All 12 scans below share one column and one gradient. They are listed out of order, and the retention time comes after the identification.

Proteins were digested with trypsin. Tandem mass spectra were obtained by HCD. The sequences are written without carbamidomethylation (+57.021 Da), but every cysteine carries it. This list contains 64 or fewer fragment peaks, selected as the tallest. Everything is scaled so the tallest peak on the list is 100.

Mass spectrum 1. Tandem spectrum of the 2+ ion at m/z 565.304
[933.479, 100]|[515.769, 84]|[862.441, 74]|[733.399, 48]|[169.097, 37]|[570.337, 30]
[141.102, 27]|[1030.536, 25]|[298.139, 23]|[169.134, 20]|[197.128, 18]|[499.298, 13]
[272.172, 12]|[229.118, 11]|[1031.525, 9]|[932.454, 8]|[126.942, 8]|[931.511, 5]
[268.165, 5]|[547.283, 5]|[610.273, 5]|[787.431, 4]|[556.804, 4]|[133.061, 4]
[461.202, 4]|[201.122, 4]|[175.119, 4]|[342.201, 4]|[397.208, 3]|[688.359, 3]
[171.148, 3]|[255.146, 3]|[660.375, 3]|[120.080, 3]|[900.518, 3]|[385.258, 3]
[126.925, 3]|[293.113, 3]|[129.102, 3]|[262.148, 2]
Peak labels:
y1 +R	175.119
y2 +P	272.172
y3 +L	385.258
y4 +N	499.298
y5 +A	570.337
y6 +Y	733.399
y7 +E	862.441
y8 +A	933.479
y9 +P	1030.536
y9^2	515.769
b2 +VP	197.128
b3 +A	268.165
b4 +E	397.208
y2-NH3	255.146
a2	169.134
int(PA-CO)	141.102
int(PA)	169.097
int(EY)	293.113
int(PAE)	298.139
int(PAEY)	461.202
Matches:
  VPAEYANLPR, confident
Retention time: 25.1 min

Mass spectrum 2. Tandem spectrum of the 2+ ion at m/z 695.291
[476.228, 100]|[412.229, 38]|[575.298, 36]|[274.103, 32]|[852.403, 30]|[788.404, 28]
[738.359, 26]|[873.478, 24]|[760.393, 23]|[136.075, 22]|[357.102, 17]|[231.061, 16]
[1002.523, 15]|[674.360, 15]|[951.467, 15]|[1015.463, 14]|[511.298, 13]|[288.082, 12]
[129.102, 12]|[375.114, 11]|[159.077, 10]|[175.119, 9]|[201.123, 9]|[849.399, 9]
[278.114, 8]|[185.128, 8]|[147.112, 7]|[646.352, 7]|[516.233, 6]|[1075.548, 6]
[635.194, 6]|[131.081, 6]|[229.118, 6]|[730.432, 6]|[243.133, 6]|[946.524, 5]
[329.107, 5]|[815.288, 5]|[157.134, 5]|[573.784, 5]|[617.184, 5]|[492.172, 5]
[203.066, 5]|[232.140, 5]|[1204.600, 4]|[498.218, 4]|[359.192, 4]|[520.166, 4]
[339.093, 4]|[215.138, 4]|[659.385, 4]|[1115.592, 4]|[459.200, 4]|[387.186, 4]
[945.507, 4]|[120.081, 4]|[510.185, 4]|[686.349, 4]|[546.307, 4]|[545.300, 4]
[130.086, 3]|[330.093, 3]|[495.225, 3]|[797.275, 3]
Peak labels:
y1 +R	175.119
y2 +G	232.140
y4 +PM[Oxidation]	476.228
y5 +V	575.298
y6 +Y	738.359
y7 +N	852.403
y8 +Y	1015.463
b2 +DD	231.061
b3 +G	288.082
b4 +S	375.114
b7 +YNY	815.288
y4-CH4SO	412.229
y4-NH3	459.200
y5-CH4SO	511.298
y6-CH4SO	674.360
y7-CH4SO	788.404
y8-CH4SO	951.467
b4-H2O	357.102
b5-H2O	520.166
b6-NH3	635.194
b7-H2O	797.275
a2	203.066
int(YN)	278.114
imm(Y)	136.075
Matches:
  DDGSYNYVPM[Oxidation]GR, confident
Probably co-isolated: SADLEINANSAGVK/2 at m/z 694.86, with y1 147.112, b2 159.077, b3 274.103, b4 387.186, b5 516.233, y7 646.352, y8 760.393, y9 873.478, y10 1002.523
Retention time: 25.7 min

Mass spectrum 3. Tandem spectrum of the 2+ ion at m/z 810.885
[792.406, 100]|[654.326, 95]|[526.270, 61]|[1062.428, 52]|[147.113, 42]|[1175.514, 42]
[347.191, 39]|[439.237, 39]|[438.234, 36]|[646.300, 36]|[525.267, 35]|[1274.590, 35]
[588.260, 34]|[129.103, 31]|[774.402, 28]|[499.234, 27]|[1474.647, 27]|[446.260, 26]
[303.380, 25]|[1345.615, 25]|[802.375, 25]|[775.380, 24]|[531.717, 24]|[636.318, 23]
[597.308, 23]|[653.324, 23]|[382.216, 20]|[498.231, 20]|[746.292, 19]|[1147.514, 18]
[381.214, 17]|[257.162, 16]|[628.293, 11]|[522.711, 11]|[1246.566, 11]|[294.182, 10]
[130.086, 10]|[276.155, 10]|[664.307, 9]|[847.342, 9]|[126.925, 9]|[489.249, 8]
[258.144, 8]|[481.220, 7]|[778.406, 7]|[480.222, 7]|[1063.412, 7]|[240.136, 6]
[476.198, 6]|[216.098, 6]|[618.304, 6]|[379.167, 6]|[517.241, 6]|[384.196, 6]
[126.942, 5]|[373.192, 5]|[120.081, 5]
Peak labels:
y1 +K	147.113
y2 +E	276.155
y3 +A	347.191
y4 +V	446.260
b6	746.292
b7 +T	847.342
b9 +SQ	1062.428
b9^2	531.717
b10 +I	1175.514
b10^2	588.260
b11 +V	1274.590
b12 +A	1345.615
b13 +E	1474.647
y1-H2O	129.103
y1-NH3	130.086
y2-H2O	258.144
b9-H2O^2	522.711
b12-H2O^2	664.307
a10	1147.514
prec-NH3^2	802.375
Matches:
  RENCGETSQIVAEK, confident
Retention time: 7.5 min

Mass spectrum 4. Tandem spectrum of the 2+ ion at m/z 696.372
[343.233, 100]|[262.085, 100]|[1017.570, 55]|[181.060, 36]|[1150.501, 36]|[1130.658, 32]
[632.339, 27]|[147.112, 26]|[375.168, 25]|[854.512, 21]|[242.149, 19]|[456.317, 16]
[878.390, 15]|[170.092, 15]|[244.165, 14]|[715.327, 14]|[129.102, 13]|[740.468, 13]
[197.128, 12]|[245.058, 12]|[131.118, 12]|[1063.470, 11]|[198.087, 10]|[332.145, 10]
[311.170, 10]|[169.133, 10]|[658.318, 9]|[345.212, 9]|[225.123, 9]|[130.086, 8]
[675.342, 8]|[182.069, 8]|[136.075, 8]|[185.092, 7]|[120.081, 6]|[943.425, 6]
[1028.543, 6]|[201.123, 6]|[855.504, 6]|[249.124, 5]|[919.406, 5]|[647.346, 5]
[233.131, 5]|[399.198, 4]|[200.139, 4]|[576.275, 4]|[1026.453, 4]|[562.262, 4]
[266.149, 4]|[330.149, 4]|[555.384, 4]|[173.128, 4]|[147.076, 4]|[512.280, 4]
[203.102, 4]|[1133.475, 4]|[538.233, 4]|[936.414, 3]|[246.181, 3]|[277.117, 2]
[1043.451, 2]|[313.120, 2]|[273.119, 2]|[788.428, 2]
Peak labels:
y1 +K	147.112
y2 +V	246.181
y3 +P	343.233
y4 +I	456.317
y5 +V	555.384
y7 +GQ	740.468
y8 +N	854.512
y9 +Y	1017.570
y10 +I	1130.658
b2 +NM[Oxidation]	262.085
b3 +I	375.168
b4 +Y	538.233
b8	936.414
y1-H2O	129.102
y1-NH3	130.086
b2-CH4SO	198.087
b2-NH3	245.058
b3-CH4SO	311.170
b8-NH3	919.406
int(PV-CO)	169.133
int(PV)	197.128
int(NGQV)	399.198
imm(Y)	136.075
Matches:
  NM[Oxidation]IYNGQVIPVK, confident
Retention time: 32.2 min

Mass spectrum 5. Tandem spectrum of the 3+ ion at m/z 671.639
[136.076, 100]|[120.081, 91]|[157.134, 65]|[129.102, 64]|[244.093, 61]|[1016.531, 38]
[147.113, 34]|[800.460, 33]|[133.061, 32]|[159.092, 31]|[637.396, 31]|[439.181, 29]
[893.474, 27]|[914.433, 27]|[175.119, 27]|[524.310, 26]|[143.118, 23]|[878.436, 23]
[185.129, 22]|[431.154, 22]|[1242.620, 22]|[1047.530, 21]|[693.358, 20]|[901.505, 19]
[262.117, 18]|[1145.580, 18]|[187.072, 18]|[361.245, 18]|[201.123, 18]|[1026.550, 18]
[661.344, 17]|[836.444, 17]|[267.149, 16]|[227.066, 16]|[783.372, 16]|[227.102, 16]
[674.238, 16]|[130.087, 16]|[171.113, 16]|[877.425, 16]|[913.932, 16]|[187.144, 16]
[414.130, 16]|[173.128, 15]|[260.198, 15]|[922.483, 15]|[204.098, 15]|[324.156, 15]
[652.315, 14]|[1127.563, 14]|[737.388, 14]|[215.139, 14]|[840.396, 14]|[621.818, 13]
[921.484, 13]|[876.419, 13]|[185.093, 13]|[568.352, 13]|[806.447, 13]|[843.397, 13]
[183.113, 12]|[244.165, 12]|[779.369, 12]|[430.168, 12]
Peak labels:
y1 +K	147.113
y2 +L	260.198
y3 +T	361.245
y4 +Y	524.310
y5 +L	637.396
y6 +Y	800.460
y7 +T	901.505
y8 +D	1016.531
y9 +E	1145.580
y10 +P	1242.620
y10^2	621.818
b2 +DQ	244.093
b3 +W	430.168
b5 +ED	674.238
y1-H2O	129.102
y1-NH3	130.087
y9-H2O	1127.563
y11-H2O^2	661.344
y13-H2O^2	783.372
y14-H2O^2	876.419
b2-NH3	227.066
int(PPE)	324.156
int(WED)	431.154
int(EDPP)	439.181
imm(Y)	136.076
imm(W)	159.092
Matches:
  DQWEDPPEDTYLYTLK, fairly confident
Retention time: 57.3 min

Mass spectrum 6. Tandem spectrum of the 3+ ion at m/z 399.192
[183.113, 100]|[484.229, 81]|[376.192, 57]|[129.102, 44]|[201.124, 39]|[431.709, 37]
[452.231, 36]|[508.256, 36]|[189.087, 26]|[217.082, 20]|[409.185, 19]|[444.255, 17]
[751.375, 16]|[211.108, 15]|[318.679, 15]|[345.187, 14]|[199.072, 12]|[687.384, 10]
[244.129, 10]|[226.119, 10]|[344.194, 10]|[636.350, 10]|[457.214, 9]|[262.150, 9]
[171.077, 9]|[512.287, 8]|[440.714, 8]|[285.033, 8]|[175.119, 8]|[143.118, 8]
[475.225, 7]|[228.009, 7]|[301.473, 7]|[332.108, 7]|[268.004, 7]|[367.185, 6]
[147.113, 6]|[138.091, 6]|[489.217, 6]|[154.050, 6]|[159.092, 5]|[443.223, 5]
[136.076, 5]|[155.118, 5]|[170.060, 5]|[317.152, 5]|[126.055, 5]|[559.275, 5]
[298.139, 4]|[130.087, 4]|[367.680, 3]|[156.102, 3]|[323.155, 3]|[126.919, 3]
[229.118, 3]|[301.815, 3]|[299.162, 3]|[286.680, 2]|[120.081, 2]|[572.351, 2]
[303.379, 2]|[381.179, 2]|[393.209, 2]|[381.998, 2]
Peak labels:
y1 +R	175.119
y2 +S	262.150
y3 +M[Oxidation]	409.185
y4 +V	508.256
y5 +K	636.350
y5^2	318.679
y6 +D	751.375
y6^2	376.192
y7^2 +E	440.714
y8^2 +S	484.229
y8^3	323.155
b2 +EV	229.118
y3-CH4SO	345.187
y4-CH4SO	444.255
y5-CH4SO	572.351
y5-CH4SO^2	286.680
y6-CH4SO^2	344.194
y6-H2O^2	367.185
y6-NH3^2	367.680
y7-H2O^2	431.709
y8-CH4SO^2	452.231
y8-H2O^2	475.225
b2-H2O	211.108
b3-H2O	298.139
a2	201.124
int(SE-CO)	189.087
int(SE-H2O)	199.072
int(SE)	217.082
int(DK)	244.129
int(SED)	332.108
Matches:
  EVSEDKVM[Oxidation]SR, confident
Retention time: 1.9 min

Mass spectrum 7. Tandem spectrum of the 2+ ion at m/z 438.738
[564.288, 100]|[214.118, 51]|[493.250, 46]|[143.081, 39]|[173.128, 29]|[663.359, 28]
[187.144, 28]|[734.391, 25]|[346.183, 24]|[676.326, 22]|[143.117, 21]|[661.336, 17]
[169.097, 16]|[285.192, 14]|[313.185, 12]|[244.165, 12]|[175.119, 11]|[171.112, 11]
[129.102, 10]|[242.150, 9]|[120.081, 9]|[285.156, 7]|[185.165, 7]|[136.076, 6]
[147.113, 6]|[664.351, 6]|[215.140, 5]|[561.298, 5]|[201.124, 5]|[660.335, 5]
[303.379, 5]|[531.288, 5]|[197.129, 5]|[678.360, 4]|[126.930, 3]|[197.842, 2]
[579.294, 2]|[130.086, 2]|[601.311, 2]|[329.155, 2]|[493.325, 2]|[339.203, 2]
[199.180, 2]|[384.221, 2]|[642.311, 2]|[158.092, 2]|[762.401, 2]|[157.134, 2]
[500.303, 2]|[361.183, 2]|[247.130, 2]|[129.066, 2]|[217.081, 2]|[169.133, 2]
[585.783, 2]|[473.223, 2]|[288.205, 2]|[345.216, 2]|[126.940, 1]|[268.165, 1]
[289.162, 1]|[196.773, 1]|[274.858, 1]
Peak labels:
y1 +R	175.119
y3 +GG	289.162
y4 +G	346.183
y5 +F	493.250
y5^2	247.130
y6 +A	564.288
y7 +V	663.359
y8 +A	734.391
b2 +AA	143.081
b3 +A	214.118
b4 +V	313.185
b5 +A	384.221
b6 +F	531.288
y1-NH3	158.092
y4-NH3	329.155
a4	285.192
int(AV-CO)	143.117
int(AV)	171.112
int(AAV)	242.150
imm(F)	120.081
Matches:
  AAAVAFGGGR, confident
Retention time: 15.0 min

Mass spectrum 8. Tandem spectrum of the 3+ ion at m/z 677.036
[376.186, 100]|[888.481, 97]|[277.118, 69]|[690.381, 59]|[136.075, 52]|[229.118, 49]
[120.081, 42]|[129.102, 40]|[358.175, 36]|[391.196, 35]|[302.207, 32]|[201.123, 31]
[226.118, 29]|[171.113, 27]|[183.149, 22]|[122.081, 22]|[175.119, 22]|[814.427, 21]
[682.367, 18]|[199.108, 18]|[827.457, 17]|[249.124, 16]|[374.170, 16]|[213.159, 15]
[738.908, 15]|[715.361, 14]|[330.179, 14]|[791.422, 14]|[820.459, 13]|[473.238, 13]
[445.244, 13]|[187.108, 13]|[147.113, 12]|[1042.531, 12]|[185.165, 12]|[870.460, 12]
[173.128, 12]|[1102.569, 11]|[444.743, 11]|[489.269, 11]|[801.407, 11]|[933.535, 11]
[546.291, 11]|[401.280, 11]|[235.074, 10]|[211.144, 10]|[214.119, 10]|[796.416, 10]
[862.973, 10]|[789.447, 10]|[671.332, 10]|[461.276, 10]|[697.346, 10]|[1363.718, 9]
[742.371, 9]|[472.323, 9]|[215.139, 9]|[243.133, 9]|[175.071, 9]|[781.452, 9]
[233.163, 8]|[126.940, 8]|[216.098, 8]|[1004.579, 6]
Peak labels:
y1 +K	147.113
y6	690.381
y7 +T	791.422
y8 +P	888.481
y8^2	444.743
y10 +DV	1102.569
b2 +VE	229.118
b7	715.361
b8 +V	814.427
b10 +ID	1042.531
y1-H2O	129.102
y8-H2O	870.460
b7-H2O	697.346
b8-H2O	796.416
a2	201.123
int(FEV-H2O)	358.175
int(PFE)	374.170
int(FEV)	376.186
int(PFEV)	473.238
imm(F)	120.081
Matches:
  VEITQSGVIDVPTPFEVAK, confident
Retention time: 65.5 min

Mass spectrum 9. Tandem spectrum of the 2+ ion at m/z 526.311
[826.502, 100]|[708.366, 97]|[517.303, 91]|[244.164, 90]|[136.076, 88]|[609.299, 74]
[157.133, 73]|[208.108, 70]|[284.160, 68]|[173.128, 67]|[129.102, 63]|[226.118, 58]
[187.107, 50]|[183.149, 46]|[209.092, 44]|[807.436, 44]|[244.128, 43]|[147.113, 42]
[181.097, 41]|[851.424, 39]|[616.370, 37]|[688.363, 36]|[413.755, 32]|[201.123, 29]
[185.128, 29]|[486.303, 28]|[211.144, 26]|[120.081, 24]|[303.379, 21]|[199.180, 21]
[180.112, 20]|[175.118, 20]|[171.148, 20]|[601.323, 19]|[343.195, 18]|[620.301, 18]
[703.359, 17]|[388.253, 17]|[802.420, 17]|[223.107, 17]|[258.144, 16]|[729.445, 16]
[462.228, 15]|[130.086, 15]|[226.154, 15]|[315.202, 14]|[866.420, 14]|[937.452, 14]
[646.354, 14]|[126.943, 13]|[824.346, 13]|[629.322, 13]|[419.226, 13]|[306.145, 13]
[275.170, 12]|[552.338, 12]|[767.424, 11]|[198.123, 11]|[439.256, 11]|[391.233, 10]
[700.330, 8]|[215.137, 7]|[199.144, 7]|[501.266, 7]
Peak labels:
y1 +K	147.113
y2 +Q	275.170
y3 +L	388.253
y4 +E	517.303
y5 +V	616.370
y6 +L	729.445
y7 +P	826.502
y7^2	413.755
b2 +QP	226.118
y1-H2O	129.102
y1-NH3	130.086
y2-NH3	258.144
b2-H2O	208.108
b2-NH3	209.092
b3-NH3	306.145
b4-NH3	419.226
b6-H2O	646.354
a2	198.123
int(PLVE)	439.256
int(PLVEL)	552.338
Matches:
  QPPLVELQK, confident
Retention time: 27.5 min

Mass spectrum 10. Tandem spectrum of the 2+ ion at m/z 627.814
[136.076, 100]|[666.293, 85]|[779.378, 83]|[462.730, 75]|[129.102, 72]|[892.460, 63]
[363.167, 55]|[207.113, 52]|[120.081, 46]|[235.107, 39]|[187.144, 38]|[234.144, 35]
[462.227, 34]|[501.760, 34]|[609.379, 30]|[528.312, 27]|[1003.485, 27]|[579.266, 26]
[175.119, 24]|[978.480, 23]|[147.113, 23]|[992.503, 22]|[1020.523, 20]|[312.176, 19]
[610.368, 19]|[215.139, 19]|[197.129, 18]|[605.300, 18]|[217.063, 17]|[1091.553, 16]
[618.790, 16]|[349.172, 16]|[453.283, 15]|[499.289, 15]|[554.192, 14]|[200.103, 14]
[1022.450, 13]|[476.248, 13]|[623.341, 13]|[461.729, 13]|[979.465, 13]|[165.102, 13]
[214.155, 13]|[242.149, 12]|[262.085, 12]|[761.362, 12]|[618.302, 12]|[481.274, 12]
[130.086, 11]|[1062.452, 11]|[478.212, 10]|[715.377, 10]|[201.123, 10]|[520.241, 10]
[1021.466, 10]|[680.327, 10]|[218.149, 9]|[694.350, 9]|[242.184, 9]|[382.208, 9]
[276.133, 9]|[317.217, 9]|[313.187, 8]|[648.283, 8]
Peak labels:
y1 +K	147.113
y2 +S	234.144
y3 +D	349.172
y4 +E	478.212
y5 +T	579.266
y6 +S	666.293
y7 +L	779.378
y8 +L	892.460
y9 +Q	1020.523
y10 +A	1091.553
b2 +YA	235.107
b3 +Q	363.167
b4 +L	476.248
y1-H2O	129.102
y1-NH3	130.086
y6-H2O	648.283
y7-H2O	761.362
y9-H2O^2	501.760
a2	207.113
int(AQ)	200.103
int(LS)	201.123
int(QL-CO)	214.155
int(QL)	242.149
int(AQL)	313.187
imm(Y)	136.076
Matches:
  YAQLLSTEDSK, confident
Retention time: 23.4 min

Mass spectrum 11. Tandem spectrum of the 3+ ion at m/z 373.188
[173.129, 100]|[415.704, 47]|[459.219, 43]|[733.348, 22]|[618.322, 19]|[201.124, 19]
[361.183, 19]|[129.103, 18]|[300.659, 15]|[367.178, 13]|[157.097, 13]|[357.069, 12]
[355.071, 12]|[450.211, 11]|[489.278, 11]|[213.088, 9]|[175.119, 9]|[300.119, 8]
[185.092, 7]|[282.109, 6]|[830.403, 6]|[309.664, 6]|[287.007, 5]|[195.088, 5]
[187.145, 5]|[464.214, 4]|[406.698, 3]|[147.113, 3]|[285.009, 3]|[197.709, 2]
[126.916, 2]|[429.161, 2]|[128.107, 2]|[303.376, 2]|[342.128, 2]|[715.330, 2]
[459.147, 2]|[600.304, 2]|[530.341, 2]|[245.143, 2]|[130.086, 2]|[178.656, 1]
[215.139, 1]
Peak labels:
y1 +R	175.119
y3 +GE	361.183
y4 +K	489.278
y4^2	245.143
y5 +E	618.322
y5^2	309.664
y6 +D	733.348
y6^2	367.178
y7 +P	830.403
y7^2	415.704
y8^2 +S	459.219
b2 +SL	201.124
y5-H2O^2	300.659
y7-H2O^2	406.698
y8-H2O^2	450.211
a2	173.129
int(SP-CO)	157.097
int(SP)	185.092
int(PD)	213.088
int(SPD-H2O)	282.109
int(SPD)	300.119
int(PDE)	342.128
int(SPDE)	429.161
Matches:
  SLSPDEKGER, confident
Retention time: 2.5 min

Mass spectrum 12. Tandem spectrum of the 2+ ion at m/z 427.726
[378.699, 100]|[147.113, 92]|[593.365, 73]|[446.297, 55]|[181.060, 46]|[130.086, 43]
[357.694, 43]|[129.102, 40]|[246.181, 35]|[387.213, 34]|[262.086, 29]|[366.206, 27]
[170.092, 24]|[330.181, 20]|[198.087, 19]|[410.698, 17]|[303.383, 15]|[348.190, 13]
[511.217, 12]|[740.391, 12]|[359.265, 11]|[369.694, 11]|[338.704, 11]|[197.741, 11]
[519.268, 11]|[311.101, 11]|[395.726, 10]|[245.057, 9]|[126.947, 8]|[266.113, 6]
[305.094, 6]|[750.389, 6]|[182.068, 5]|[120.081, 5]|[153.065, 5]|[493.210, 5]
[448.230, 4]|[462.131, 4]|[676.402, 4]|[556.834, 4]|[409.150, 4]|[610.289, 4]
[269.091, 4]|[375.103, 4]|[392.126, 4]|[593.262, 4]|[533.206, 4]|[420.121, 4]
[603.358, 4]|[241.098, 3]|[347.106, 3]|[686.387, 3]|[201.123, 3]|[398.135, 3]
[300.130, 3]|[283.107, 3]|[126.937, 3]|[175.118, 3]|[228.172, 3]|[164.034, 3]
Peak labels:
y1 +K	147.113
y2 +V	246.181
y3 +L	359.265
y4 +S	446.297
y5 +F	593.365
b2 +NM[Oxidation]	262.086
b3 +F	409.150
y1-H2O	129.102
y1-NH3	130.086
y2-H2O	228.172
y6-CH4SO	676.402
b2-CH4SO	198.087
b2-NH3	245.057
b3-NH3	392.126
prec-CH4SO^2	395.726
int(FSL-H2O)	330.181
int(FSL)	348.190
imm(F)	120.081
Matches:
  NM[Oxidation]FSLVK, confident
Retention time: 23.8 min